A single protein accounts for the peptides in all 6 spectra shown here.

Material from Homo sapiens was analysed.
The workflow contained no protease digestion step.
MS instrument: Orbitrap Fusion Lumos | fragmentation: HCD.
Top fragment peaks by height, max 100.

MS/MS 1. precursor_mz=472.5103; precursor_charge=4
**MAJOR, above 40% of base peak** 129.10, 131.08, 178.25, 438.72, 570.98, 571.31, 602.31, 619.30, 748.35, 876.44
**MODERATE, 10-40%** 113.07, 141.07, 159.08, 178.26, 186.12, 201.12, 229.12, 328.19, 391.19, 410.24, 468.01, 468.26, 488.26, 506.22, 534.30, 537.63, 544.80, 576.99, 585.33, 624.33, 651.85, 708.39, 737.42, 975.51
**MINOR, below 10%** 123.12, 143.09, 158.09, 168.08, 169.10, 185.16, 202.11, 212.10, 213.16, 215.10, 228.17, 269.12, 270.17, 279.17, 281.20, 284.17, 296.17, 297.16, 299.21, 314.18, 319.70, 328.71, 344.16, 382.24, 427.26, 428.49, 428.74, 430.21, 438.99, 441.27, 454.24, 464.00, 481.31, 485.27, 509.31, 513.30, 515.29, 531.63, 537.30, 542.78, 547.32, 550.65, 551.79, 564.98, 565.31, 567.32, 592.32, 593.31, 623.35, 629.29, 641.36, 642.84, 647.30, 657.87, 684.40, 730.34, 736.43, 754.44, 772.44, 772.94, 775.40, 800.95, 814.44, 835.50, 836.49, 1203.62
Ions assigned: 748.35 [y6] | 876.44 [y7] | 602.31 [y10 2+] | 438.72 [y7 2+] | 619.30 [y5] | 131.08 [a2] | 651.85 [y11 2+] | 708.39 [y12 2+] | 159.08 [b2] | 585.33 [b6] | 544.80 [y9 2+] | 506.22 [y4] | 534.30 [y14 3+] | 488.26 [y8 2+] | 141.07 [b2-H2O] | 468.01 [precursor-H2O 4+] | 186.12 [int GK] | 328.19 [int IVD] | 975.51 [y8] | 468.26 [precursor-NH3 4+] | 201.12 [int DL-CO] | 391.19 [y3] | 229.12 [int DL] | 576.99 [y15 3+] | 269.12 [b3-H2O] | 185.16 [int IV-CO] | 567.32 [b6-H2O] | 430.21 [y7-NH3 2+] | 730.34 [y6-H2O] | 454.24 [b5-H2O] | 593.31 [y10-H2O 2+] | 800.95 [y14 2+] | 228.17 [int VK] | 772.94 [y13 2+ isotope] | 1203.62 [y10] | 772.44 [y13 2+] | 299.21 [int GKI] | 344.16 [b4] | 314.18 [int QGK] | 515.29 [y13 3+] | 427.26 [int VDLV] | 284.17 [b6-H2O 2+] | 213.16 [int IV] | 441.27 [int IVDL] | 642.84 [y11-H2O 2+] | 684.40 [b7] | 215.10 [int VD]
Interpretation: GTQGKIVDLVKELDRDT (0.99)

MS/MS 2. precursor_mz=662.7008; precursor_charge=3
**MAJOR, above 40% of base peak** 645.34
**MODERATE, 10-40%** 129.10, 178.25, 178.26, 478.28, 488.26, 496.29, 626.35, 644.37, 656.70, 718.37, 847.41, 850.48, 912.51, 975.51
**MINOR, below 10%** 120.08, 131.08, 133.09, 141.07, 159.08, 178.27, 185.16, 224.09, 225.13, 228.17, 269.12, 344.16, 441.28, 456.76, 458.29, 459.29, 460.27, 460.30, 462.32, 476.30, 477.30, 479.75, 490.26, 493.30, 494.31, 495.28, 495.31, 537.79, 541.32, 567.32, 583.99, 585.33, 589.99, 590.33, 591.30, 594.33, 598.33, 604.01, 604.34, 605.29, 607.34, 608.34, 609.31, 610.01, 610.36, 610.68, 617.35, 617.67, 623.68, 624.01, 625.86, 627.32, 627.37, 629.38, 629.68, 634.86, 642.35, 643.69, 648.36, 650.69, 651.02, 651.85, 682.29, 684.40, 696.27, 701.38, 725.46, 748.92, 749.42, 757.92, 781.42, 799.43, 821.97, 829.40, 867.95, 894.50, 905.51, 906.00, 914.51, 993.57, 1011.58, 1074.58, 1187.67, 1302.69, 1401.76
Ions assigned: 847.41 [y7] | 975.51 [y8] | 656.70 [precursor-H2O 3+] | 850.48 [y15 2+] | 626.35 [b12-NH3 2+] | 718.37 [y6] | 488.26 [y8 2+] | 912.51 [b9] | 799.43 [b8] | 1011.58 [b10] | 757.92 [y13 2+] | 594.33 [y10 2+] | 906.00 [y16-NH3 2+] | 914.51 [y16 2+] | 605.29 [y5] | 269.12 [b3-H2O] | 634.86 [b12 2+] | 610.01 [y16 3+] | 1074.58 [y9] | 643.69 [y17 3+] | 490.26 [y4] | 159.08 [b2] | 701.38 [y12 2+] | 141.07 [b2-H2O] | 821.97 [y14 2+] | 585.33 [b6] | 131.08 [a2] | 684.40 [b7] | 651.85 [y11 2+] | 993.57 [b10-H2O] | 1302.69 [y11] | 829.40 [y7-H2O] | 537.79 [y9 2+] | 894.50 [b9-H2O] | 479.75 [y8-NH3 2+] | 1401.76 [y12] | 905.51 [y16-H2O 2+] | 625.86 [b12-H2O 2+] | 749.42 [b14 2+ isotope] | 567.32 [b6-H2O] | 781.42 [b8-H2O] | 344.16 [b4] | 748.92 [b14 2+] | 1187.67 [y10] | 456.76 [b9 2+]
Interpretation: GTQGKIVDLVKELDRDTV (0.99)

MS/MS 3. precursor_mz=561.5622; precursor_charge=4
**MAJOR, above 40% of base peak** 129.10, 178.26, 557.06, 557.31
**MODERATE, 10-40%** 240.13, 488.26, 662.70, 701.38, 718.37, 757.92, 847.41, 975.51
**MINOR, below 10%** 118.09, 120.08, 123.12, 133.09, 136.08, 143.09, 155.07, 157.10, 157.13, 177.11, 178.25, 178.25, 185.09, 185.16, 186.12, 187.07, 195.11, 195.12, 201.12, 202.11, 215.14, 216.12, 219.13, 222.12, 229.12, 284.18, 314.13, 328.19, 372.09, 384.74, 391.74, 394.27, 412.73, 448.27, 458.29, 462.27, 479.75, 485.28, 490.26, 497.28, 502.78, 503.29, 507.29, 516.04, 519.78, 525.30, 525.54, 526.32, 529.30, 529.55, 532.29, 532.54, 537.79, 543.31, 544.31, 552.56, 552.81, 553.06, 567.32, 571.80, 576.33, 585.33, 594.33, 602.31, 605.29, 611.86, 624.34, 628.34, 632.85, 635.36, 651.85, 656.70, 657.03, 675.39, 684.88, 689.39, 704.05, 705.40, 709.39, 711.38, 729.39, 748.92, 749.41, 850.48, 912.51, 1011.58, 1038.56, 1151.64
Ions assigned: 557.31 [precursor-NH3 4+] | 557.06 [precursor-H2O 4+] | 847.41 [y7] | 662.70 [y18 3+] | 240.13 [b2-H2O] | 718.37 [y6] | 975.51 [y8] | 757.92 [y13 2+] | 701.38 [y12 2+] | 488.26 [y8 2+] | 651.85 [y11 2+] | 519.78 [b10-H2O 2+] | 605.29 [y5] | 749.41 [y13-NH3 2+] | 594.33 [y10 2+] | 585.33 [b11 2+] | 711.38 [b7-H2O] | 850.48 [y15 2+] | 529.30 [y19 4+] | 576.33 [b11-H2O 2+] | 705.40 [y19 3+] | 529.55 [y19 4+ isotope] | 328.19 [int IVD] | 490.26 [y4] | 201.12 [y2-H2O] | 186.12 [int KG] | 748.92 [y13-H2O 2+] | 729.39 [b7] | 537.79 [y9 2+] | 709.39 [b19 3+] | 1151.64 [b11-H2O] | 229.12 [int DL] | 412.73 [b8-H2O 2+] | 462.27 [b9-H2O 2+] | 567.32 [y15 3+] | 118.09 [y1] | 219.13 [y2] | 479.75 [y8-NH3 2+] | 1038.56 [b10-H2O]
Interpretation: EKGTQGKIVDLVKELDRDTV (0.99)

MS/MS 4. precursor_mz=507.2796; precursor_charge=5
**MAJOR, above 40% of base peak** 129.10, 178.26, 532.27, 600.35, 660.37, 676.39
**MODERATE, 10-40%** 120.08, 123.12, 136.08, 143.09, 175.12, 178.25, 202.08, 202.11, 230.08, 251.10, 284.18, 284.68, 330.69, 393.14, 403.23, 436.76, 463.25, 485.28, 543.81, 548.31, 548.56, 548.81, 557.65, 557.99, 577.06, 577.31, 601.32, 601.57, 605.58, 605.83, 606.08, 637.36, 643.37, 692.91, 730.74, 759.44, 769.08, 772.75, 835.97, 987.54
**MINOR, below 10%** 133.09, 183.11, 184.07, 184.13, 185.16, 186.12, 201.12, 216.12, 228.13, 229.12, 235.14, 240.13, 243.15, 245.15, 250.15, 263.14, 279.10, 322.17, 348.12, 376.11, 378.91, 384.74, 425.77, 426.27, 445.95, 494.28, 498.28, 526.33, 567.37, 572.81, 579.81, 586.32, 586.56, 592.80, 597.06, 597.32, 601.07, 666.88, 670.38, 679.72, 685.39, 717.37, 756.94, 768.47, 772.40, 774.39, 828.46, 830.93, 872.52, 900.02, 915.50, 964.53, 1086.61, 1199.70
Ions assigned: 660.37 [y5] | 676.39 [y18 3+] | 600.35 [y10 2+] | 532.27 [y4] | 730.74 [y19 3+] | 643.37 [y17 3+] | 136.08 [Y immonium] | 835.97 [y15 2+] | 330.69 [y5 2+] | 436.76 [y7 2+] | 393.14 [int NDY] | 557.99 [y15 3+ isotope] | 175.12 [y1] | 692.91 [y12 2+] | 403.23 [y3] | 759.44 [y6] | 987.54 [y8] | 769.08 [y20 3+] | 557.65 [y15 3+] | 543.81 [y9 2+] | 1086.61 [y9] | 494.28 [y8 2+] | 872.52 [y7] | 900.02 [y16 2+] | 964.53 [y17 2+] | 228.13 [b2] | 1199.70 [y10] | 830.93 [b15 2+] | 322.17 [y5-NH3 2+] | 756.94 [y13 2+]
Interpretation: INDYVEKGTQGKIVDLVKELDR (0.99)

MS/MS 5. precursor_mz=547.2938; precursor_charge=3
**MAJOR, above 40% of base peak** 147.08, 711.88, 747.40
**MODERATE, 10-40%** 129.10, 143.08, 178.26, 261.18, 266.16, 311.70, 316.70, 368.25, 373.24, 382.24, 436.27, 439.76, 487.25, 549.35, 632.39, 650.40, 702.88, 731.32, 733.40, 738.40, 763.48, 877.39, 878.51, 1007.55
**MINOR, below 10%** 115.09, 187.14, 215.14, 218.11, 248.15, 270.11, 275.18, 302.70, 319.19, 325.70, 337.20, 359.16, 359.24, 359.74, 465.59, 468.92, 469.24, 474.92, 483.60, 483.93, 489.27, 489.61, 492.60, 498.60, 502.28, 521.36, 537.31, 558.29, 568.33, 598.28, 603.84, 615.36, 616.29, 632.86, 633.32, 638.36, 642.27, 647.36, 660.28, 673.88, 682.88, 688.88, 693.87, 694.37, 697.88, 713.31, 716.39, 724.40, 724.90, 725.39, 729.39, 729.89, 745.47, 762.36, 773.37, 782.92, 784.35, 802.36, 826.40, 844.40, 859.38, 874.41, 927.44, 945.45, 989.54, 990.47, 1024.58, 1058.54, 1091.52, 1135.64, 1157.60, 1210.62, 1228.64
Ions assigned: 747.40 [b14 2+] | 147.08 [y2] | 711.88 [b13 2+] | 650.40 [b6] | 877.39 [y9] | 738.40 [b14-H2O 2+] | 549.35 [b5] | 266.16 [b2] | 436.27 [b4] | 316.70 [b6-H2O 2+] | 763.48 [b7] | 702.88 [b13-H2O 2+] | 1007.55 [b9] | 878.51 [b8] | 632.39 [b6-H2O] | 373.24 [b7-H2O 2+] | 439.76 [b8 2+] | 382.24 [b7 2+] | 143.08 [int AA] | 990.47 [y10] | 325.70 [b6 2+] | 762.36 [y8] | 187.14 [int LT-CO] | 337.20 [b3] | 647.36 [b12 2+] | 359.16 [int GTEA] | 616.29 [y7-NH3] | 745.47 [b7-H2O] | 275.18 [b5 2+] | 248.15 [b2-H2O] | 218.11 [y3] | 633.32 [y7] | 215.14 [int LT] | 638.36 [b12-H2O 2+] | 568.33 [b10 2+] | 782.92 [b15 2+] | 115.09 [int AA-CO] | 1091.52 [y11] | 319.19 [b3-H2O] | 859.38 [y9-H2O] | 1135.64 [b10] | 521.36 [a5] | 989.54 [b9-H2O]
Interpretation: HKAVLTIDEKGTEAAG (0.99)

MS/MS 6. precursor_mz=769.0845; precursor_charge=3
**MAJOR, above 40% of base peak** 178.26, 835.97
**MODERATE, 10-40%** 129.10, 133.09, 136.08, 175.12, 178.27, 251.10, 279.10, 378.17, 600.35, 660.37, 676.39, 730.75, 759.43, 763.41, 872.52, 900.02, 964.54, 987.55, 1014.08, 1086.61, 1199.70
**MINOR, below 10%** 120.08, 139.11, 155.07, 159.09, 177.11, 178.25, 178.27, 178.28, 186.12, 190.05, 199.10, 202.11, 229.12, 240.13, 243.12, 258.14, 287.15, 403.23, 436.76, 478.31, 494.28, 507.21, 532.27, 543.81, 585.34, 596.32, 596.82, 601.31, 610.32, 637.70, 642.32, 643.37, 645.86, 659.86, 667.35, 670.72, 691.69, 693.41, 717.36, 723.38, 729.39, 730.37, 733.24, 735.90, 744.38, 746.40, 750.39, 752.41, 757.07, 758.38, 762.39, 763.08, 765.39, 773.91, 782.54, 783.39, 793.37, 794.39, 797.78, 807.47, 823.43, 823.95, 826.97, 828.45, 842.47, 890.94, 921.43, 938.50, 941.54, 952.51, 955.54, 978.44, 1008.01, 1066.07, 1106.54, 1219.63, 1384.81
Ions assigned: 835.97 [y15 2+] | 1086.61 [y9] | 279.10 [b2] | 987.55 [y8] | 900.02 [y16 2+] | 251.10 [a2] | 964.54 [y17 2+] | 660.37 [y5] | 759.43 [y6] | 378.17 [b3] | 763.41 [precursor-NH3 3+] | 872.52 [y7] | 175.12 [y1] | 676.39 [y18 3+] | 600.35 [y10 2+] | 1199.70 [y10] | 730.75 [y19 3+] | 136.08 [Y immonium] | 1014.08 [y18 2+] | 717.36 [b13 2+] | 240.13 [int EK-H2O] | 532.27 [y4] | 763.08 [precursor-H2O 3+] | 1066.07 [b19 2+] | 610.32 [b11 2+] | 543.81 [y9 2+] | 643.37 [y17 3+] | 507.21 [b4] | 1106.54 [b10] | 403.23 [y3] | 921.43 [b8] | 659.86 [b12 2+] | 807.47 [y14 2+] | 955.54 [y17-H2O 2+] | 229.12 [int VE] | 186.12 [int KG] | 436.76 [y7 2+] | 494.28 [y8 2+] | 765.39 [b14-NH3 2+] | 1384.81 [y12] | 258.14 [int EK] | 1219.63 [b11] | 601.31 [b11-H2O 2+] | 773.91 [b14 2+] | 826.97 [y15-H2O 2+] | 793.37 [b7] | 978.44 [b9]
Interpretation: DYVEKGTQGKIVDLVKELDR (0.99)

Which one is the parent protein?
Alpha-1-antitrypsin (SERPINA1, P01009).

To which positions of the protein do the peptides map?
INDYVEKGTQGKIVDLVKELDR (181-202), DYVEKGTQGKIVDLVKELDR (183-202), EKGTQGKIVDLVKELDRDTV (186-205), GTQGKIVDLVKELDRDT (188-204), GTQGKIVDLVKELDRDTV (188-205), HKAVLTIDEKGTEAAG (358-373).

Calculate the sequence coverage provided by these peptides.
Coverage: 41 of 418 residues, 10%.